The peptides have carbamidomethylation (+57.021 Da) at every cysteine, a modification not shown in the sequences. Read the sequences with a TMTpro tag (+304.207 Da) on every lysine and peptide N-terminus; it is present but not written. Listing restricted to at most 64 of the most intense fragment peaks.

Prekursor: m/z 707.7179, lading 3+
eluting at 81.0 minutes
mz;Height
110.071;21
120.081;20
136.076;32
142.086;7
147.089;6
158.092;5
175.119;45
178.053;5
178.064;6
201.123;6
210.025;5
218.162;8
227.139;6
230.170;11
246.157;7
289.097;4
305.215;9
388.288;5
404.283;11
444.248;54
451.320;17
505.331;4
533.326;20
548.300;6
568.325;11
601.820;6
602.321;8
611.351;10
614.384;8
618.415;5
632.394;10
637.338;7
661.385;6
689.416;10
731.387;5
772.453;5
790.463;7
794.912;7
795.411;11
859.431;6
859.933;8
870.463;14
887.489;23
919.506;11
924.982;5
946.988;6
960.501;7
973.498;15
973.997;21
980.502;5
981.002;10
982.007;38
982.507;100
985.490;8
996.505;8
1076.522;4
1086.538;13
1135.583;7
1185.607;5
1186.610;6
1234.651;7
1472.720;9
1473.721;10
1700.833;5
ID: VEVGTEVTDYRFFVR, 99%
Mods: only the fixed ones; Molecular formula: C91[13C]7H150N22[15N]2O28; Monoisotopic mass: 2120.1227 Da; Intensity explained: 53%; Bond coverage: 9 of 14; From protein: Acetyl-CoA carboxylase 1 (Acaca, Q5SWU9); Measured neutral mass: 2120.132 Da; Stretches of unproven order: V7-D9, Y10-R11, F12-V14
Fragment matches: [(120.081, "imm F"), (136.076, "imm Y"), (158.092, "y1-NH3"), (175.119, "y1"), (201.123, "internal-VT"), (305.215, "cleaved tag"), (404.283, "b1"), (444.248, "y6 2+"), (505.331, "a2"), (533.326, "b2"), (568.325, "y4"), (601.820, "y9 2+"), (602.321, "y9 2+ 13C"), (614.384, "b3-H2O"), (632.394, "b3"), (689.416, "b4"), (772.453, "b5-H2O"), (790.463, "b5"), (794.912, "y13 2+"), (795.411, "y13 2+ 13C"), (859.431, "y14 2+"), (859.933, "y14 2+ 13C"), (870.463, "y6-NH3"), (887.489, "y6"), (919.506, "b6"), (985.490, "y7-NH3"), (1086.538, "y8-NH3"), (1185.607, "y9-NH3"), (1186.610, "y9-NH3 13C"), (1234.651, "b9"), (1472.720, "y12-NH3"), (1473.721, "y12-NH3 13C"), (1700.833, "y14-NH3")]

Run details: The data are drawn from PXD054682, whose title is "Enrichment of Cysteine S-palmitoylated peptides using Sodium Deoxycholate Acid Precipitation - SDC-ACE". Species listed for the study: Acyrthosiphon pisum and Mus musculus. The sample: material: tissue membrane protein fraction (pooled TMT mix of six tissues); tmt channels: kidney, heart, brain, liver, brown adipose tissue, white adipose tissue (2 replicates each), tissue mixture; extract: SDC-ACE enriched de-palmitoylated peptides; method: TMTpro labelling, high pH RP fractionation, Orbitrap Exploris 480, HCD; fraction: high pH fraction 05. The proteins were cleaved with trypsin. MS/MS fragmentation: HCD.